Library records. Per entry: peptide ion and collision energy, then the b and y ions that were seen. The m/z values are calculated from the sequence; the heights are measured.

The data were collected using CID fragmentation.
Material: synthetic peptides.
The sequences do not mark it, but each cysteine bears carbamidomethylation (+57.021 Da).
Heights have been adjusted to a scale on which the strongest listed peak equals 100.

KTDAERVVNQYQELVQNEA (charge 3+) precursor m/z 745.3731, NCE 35
	(333.140;3) "y3"
	(450.251;6) "b8 2+"
	(461.199;10) "y4"
	(507.272;1) "b9 2+"
	(560.267;4) "y5"
	(571.302;6) "b10 2+"
	(652.833;6) "b11 2+"
	(673.352;6) "y6"
	(701.358;10) "b6"
	(716.863;23) "b12 2+"
	(781.384;11) "b13 2+"
	(802.394;1) "y7"
	(837.926;30) "b14 2+"
	(887.460;100) "b15 2+"
	(951.489;51) "b16 2+"
	(1008.511;18) "b17 2+"
	(1073.032;3) "b18 2+"

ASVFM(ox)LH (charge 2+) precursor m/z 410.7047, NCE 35
	(156.077;25) "y1"
	(159.076;17) "b2"
	(258.145;8) "b3"
	(269.161;8) "y2"
	(282.136;3) "y4 2+"
	(331.670;78) "y5 2+"
	(375.186;17) "y6 2+"
	(405.213;20) "b4"
	(416.196;7) "y3"
	(552.249;5) "b5"
	(563.265;100) "y4"
	(662.333;51) "y5"
	(665.333;8) "b6"
	(749.365;4) "y6"

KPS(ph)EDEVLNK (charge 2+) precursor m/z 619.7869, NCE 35
	(226.155;96) "b2"
	(261.156;29) "y2"
	(374.240;27) "y3"
	(433.171;1) "b7 2+"
	(473.308;35) "y4"
	(489.713;6) "b8 2+"
	(507.213;9) "y8 2+"
	(522.196;13) "b4"
	(546.734;3) "b9 2+"
	(555.739;32) "y9 2+"
	(602.351;68) "y5"
	(637.223;17) "b5"
	(717.378;15) "y6"
	(766.266;22) "b6"
	(846.420;45) "y7"
	(865.334;46) "b7"
	(978.418;42) "b8"
	(1013.419;100) "y8"
	(1092.461;18) "b9"
	(1110.471;9) "y9"

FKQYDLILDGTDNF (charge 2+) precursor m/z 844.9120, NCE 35
	(276.171;2) "b2"
	(280.129;3) "y2"
	(395.156;3) "y3"
	(404.229;2) "b3"
	(496.204;2) "y4"
	(553.225;11) "y5"
	(567.293;9) "b4"
	(597.314;1) "b10 2+"
	(647.838;1) "b11 2+"
	(668.252;26) "y6"
	(682.320;17) "b5"
	(705.351;7) "b12 2+"
	(762.372;23) "b13 2+"
	(771.378;9) "y13 2+"
	(781.336;94) "y7"
	(795.404;30) "b6"
	(894.420;28) "y8"
	(908.488;100) "b7"
	(1007.504;11) "y9"
	(1021.572;56) "b8"
	(1122.531;7) "y10"
	(1136.599;39) "b9"
	(1193.620;3) "b10"
	(1285.595;4) "y11"
	(1294.668;8) "b11"
	(1409.695;9) "b12"
	(1413.653;6) "y12"

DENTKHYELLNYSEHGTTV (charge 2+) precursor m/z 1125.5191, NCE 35
	(359.120;1) "b3"
	(460.167;13) "b4"
	(514.262;28) "y5"
	(560.767;1) "y10 2+"
	(588.262;3) "b5"
	(643.305;5) "y6"
	(681.830;1) "y12 2+"
	(725.321;2) "b6"
	(730.337;23) "y7"
	(760.854;12) "b12 2+"
	(763.362;1) "y13 2+"
	(831.892;6) "y14 2+"
	(868.892;3) "b14 2+"
	(888.385;20) "b7"
	(893.400;21) "y8"
	(895.939;10) "y15 2+"
	(946.463;12) "y16 2+"
	(965.932;9) "b16 2+"
	(1003.484;40) "y17 2+"
	(1007.443;76) "y9"
	(1017.427;100) "b8"
	(1066.980;5) "b18 2+"
	(1068.006;77) "y18 2+"
	(1130.511;3) "b9"
	(1233.611;24) "y11"
	(1243.595;36) "b10"
	(1357.638;19) "b11"
	(1362.654;21) "y12"
	(1520.702;16) "b12"
	(1525.717;21) "y13"
	(1607.734;5) "b13"
	(1662.776;23) "y14"
	(1736.776;9) "b14"
	(1873.835;1) "b15"

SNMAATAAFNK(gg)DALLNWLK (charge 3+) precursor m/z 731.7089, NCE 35
	(260.197;2) "y2"
	(280.663;1) "y4 2+"
	(333.123;13) "b3"
	(337.205;1) "y5 2+"
	(393.747;1) "y6 2+"
	(404.160;11) "b4"
	(429.266;2) "y7 2+"
	(446.276;6) "y3"
	(475.197;14) "b5"
	(486.779;3) "y8 2+"
	(560.319;23) "y4"
	(576.245;8) "b6"
	(607.848;6) "y9 2+"
	(611.288;6) "b11 2+"
	(647.282;8) "b7"
	(664.870;27) "y10 2+"
	(668.801;9) "b12 2+"
	(673.403;29) "y5"
	(704.320;14) "b13 2+"
	(718.319;17) "b8"
	(738.404;12) "y11 2+"
	(760.862;5) "b14 2+"
	(773.922;15) "y12 2+"
	(786.487;18) "y6"
	(809.441;22) "y13 2+"
	(817.404;2) "b15 2+"
	(857.524;11) "y7"
	(859.965;31) "y14 2+"
	(865.387;6) "b9"
	(874.425;7) "b16 2+"
	(931.002;44) "y16 2+"
	(967.465;10) "b17 2+"
	(972.551;14) "y8"
	(979.430;3) "b10"
	(996.522;100) "y17 2+"
	(1024.007;9) "b18 2+"
	(1053.544;1) "y18 2+"
	(1214.689;1) "y9"
	(1221.568;2) "b11"

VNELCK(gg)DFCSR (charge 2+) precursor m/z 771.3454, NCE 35
	(262.151;9) "y2"
	(342.642;3) "y5 2+"
	(343.161;17) "b3"
	(422.182;25) "y3"
	(456.245;10) "b4"
	(463.711;3) "y6 2+"
	(543.726;100) "y7 2+"
	(569.250;42) "y4"
	(600.268;16) "y8 2+"
	(616.276;6) "b5"
	(640.774;4) "b9 2+"
	(664.790;29) "y9 2+"
	(684.277;48) "y5"
	(721.811;30) "y10 2+"
	(858.414;16) "b6"
	(926.415;36) "y6"
	(973.441;17) "b7"
	(1086.446;65) "y7"
	(1120.509;11) "b8"
	(1199.530;25) "y8"
	(1280.540;9) "b9"
	(1328.572;7) "y9"
	(1367.572;4) "b10"

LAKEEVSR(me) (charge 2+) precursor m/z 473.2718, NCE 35
	(185.128;3) "b2"
	(189.135;8) "y1"
	(276.167;5) "y2"
	(286.158;1) "b5 2+"
	(313.223;4) "b3"
	(335.692;86) "b6 2+"
	(375.235;9) "y3"
	(379.208;35) "b7 2+"
	(381.211;100) "y6 2+"
	(416.730;34) "y7 2+"
	(442.266;16) "b4"
	(504.278;27) "y4"
	(571.309;7) "b5"
	(633.320;60) "y5"
	(670.377;4) "b6"
	(757.409;3) "b7"
	(761.415;16) "y6"
	(832.452;2) "y7"

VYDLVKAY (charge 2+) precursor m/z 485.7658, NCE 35
	(182.081;71) "y1"
	(253.118;19) "y2"
	(263.139;34) "b2"
	(297.186;1) "y5 2+"
	(354.700;3) "y6 2+"
	(359.710;3) "b6 2+"
	(378.166;26) "b3"
	(381.213;44) "y3"
	(395.229;34) "b7 2+"
	(436.232;6) "y7 2+"
	(480.282;9) "y4"
	(491.250;2) "b4"
	(590.318;20) "b5"
	(593.366;18) "y5"
	(708.393;100) "y6"
	(718.413;24) "b6"
	(789.451;74) "b7"
	(871.456;5) "y7"

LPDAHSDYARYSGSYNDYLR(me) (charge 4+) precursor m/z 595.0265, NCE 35
	(189.135;1) "y1"
	(302.219;10) "y2"
	(326.171;1) "b3"
	(347.680;5) "y5 2+"
	(368.667;3) "b7 2+"
	(429.211;3) "y6 2+"
	(430.535;2) "b11 3+"
	(465.282;18) "y3"
	(507.564;4) "b14 3+"
	(534.267;2) "b5"
	(563.767;2) "b10 2+"
	(580.309;20) "y4"
	(586.269;37) "y14 3+"
	(626.286;1) "y10 2+"
	(638.275;20) "b17 3+"
	(660.966;1) "y16 3+"
	(684.645;6) "y17 3+"
	(688.815;2) "b12 2+"
	(692.629;1) "b18 3+"
	(694.352;14) "y5"
	(704.336;3) "y11 2+"
	(717.326;18) "b13 2+"
	(722.987;15) "y18 3+"
	(755.338;100) "y19 3+"
	(760.842;38) "b14 2+"
	(821.386;4) "y13 2+"
	(842.374;12) "b15 2+"
	(878.900;1) "y14 2+"
	(899.389;5) "b8"
	(922.416;3) "y15 2+"
	(956.908;9) "b17 2+"
	(1038.440;1) "b18 2+"